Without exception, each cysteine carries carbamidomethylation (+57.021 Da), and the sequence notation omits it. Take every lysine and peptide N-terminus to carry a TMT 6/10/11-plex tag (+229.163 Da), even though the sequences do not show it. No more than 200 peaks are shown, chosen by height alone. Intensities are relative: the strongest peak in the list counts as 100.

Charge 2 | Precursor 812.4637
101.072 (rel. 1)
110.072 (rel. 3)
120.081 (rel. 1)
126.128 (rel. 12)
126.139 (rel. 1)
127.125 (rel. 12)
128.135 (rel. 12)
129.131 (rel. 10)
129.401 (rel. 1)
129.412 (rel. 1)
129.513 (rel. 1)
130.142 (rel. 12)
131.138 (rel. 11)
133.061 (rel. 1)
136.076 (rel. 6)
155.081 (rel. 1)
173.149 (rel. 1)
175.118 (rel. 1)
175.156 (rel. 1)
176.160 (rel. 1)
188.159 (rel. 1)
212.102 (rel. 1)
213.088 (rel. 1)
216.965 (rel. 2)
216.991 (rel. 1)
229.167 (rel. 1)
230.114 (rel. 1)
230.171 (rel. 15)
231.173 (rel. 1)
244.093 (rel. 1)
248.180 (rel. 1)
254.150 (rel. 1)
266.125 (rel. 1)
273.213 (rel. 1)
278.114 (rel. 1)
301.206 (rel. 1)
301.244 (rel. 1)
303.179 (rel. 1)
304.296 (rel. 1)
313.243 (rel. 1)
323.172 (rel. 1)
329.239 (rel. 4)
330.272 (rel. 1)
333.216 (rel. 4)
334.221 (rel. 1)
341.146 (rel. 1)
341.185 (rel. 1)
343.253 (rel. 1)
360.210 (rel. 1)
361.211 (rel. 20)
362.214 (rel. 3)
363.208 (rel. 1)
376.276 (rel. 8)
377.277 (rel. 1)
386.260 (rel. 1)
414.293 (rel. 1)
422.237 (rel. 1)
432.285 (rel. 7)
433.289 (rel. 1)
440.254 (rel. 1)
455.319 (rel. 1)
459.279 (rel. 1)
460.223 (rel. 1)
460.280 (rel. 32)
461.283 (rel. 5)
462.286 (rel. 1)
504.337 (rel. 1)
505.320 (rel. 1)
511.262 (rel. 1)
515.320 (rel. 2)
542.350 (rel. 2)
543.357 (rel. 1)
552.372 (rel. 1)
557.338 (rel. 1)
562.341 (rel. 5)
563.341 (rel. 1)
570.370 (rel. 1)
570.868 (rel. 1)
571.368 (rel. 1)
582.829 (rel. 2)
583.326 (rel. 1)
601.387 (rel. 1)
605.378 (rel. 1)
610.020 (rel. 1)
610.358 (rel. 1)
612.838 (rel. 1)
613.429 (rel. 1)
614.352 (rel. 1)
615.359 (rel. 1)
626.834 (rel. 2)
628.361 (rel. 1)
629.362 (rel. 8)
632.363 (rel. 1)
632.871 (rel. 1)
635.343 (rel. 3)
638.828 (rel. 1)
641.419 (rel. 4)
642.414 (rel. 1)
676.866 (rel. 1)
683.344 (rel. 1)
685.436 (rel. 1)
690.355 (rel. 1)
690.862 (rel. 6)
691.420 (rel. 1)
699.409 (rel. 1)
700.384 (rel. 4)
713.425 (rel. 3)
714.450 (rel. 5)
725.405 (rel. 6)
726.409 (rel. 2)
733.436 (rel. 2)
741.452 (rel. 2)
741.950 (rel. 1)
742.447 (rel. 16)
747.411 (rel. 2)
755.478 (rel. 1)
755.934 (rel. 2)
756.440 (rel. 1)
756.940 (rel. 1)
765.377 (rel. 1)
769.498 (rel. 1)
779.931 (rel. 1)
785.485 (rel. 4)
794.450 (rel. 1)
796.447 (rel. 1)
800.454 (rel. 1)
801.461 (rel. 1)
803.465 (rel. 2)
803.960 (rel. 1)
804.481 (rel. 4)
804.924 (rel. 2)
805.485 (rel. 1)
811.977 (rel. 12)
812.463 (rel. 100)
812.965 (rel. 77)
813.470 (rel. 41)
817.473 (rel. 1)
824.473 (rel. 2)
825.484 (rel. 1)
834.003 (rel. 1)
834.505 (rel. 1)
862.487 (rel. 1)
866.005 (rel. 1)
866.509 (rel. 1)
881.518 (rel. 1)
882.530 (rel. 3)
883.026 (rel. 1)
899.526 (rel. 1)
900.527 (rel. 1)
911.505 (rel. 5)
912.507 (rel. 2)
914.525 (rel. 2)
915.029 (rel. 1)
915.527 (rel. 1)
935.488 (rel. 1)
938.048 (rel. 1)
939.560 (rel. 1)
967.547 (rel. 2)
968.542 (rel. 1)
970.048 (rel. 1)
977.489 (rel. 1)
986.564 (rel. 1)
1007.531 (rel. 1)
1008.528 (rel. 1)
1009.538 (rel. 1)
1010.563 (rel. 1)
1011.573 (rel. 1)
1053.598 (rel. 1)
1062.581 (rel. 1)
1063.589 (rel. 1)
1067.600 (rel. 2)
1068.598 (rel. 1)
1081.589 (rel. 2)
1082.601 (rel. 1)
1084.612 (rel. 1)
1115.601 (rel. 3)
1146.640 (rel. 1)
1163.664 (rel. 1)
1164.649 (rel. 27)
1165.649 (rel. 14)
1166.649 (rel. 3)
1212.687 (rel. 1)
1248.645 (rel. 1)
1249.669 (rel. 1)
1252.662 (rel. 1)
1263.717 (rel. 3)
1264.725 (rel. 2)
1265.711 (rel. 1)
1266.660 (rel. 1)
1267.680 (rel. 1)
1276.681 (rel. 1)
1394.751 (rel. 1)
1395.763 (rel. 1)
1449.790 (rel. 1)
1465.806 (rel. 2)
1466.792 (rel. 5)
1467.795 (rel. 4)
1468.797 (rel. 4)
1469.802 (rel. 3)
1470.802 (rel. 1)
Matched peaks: y1+ (376.28), y2+ (505.32), y3+ (562.34), y4+ (725.41), y5+ (824.47), y6+ (911.51), y8+ (1067.60), y9+ (1164.65), y9++ (582.83), y10+ (1263.72), y10++ (632.36), b1+ (361.21), b2+ (460.28), b3+ (557.34), b4+ (614.35), b5+ (713.43), b6+ (800.45), b7+ (899.53), b8+ (1062.58), b10+ (1248.65), y9-H2O+ (1146.64), b7-H2O+ (881.52), a1+ (333.22), a2+ (432.29), precursor-H2O++ (803.47), precursor++ (812.46), internal-PG (155.08), internal-VPG (254.15), internal-PGVS (341.19), internal-PGVSV (440.25), imm(Y) (136.08), tag ion (230.17), tag reporter (126.13), tag reporter (127.13), tag reporter (128.14), tag reporter (129.13), tag reporter (130.14), tag reporter (131.14), tag ion isotope (231.17), a1+ isotope (334.22), b1+ isotope (362.21), y1+ isotope (377.28), a2+ isotope (433.29), b2+ isotope (461.28), b2+ 2nd isotope (462.29), y3+ isotope (563.34), y9++ isotope (583.33), b4+ isotope (615.36), y4+ isotope (726.41), b6+ isotope (801.46), precursor-H2O++ isotope (803.96), precursor++ isotope (812.97), precursor++ 2nd isotope (813.47), b7+ isotope (900.53), y6+ isotope (912.51), b8+ isotope (1063.59), y8+ isotope (1068.60), y9+ isotope (1165.65), y9+ 2nd isotope (1166.65), y10+ isotope (1264.73)
Best match: MVPGVSVYGEK (high, 99%)
Theoretical neutral mass: 1622.9108 Da
Intensity explained: 71%
Bond coverage: 10 of 10
Protein match: RCG32973 (Fbll1, A6HDI9)
Position in protein: 113-123
Species: Rattus norvegicus
Observed mass: 1622.913 Da
Termini: one end was not made by the enzyme

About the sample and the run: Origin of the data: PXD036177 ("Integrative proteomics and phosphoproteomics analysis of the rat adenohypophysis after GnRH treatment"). The sample comes from Rattus norvegicus. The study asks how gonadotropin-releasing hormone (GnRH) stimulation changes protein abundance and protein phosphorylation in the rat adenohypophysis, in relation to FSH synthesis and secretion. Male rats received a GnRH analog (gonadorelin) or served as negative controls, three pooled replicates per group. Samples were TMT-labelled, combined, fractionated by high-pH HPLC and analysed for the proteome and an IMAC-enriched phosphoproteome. Sample conditions: material: adenohypophysis; multiplexed conditions: negative control and GnRH (gonadorelin) treated. The protein sample was treated with trypsin for digestion. Mass spectrometer: Q Exactive HF. Fragmentation method: HCD.